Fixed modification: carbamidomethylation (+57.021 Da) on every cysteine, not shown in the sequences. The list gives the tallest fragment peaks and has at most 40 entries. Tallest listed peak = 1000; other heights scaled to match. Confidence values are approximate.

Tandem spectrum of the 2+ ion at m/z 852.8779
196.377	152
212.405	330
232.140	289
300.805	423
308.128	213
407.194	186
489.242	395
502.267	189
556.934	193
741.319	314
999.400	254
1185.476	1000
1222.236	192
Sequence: VSYGIGEEEHDQEGR (90%)
Modified residues: none
Molecular formula: C70H105N21O29
Theoretical neutral mass: 1703.7387 Da
Matched intensity: 64%
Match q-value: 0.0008
Protein match: DNA repair nuclease/redox regulator APEX1 (Apex1, P43138)
Residues: 141-155
Order not fixed by the main ion series: V1-G4, G6-E7, H10-D11, Q12-E13, G14-R15
Peak labels:
232.140 → y2
489.242 → y4
741.319 → y6
999.400 → y8
1185.476 → y10
407.194 → b4
502.267 → b5-18

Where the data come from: The sample derives from Rattus norvegicus. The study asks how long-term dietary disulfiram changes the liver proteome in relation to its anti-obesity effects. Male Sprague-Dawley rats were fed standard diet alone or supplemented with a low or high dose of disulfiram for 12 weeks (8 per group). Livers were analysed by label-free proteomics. The protease used was trypsin. The fragmentation method was HCD, and the measurements were made on Q Exactive.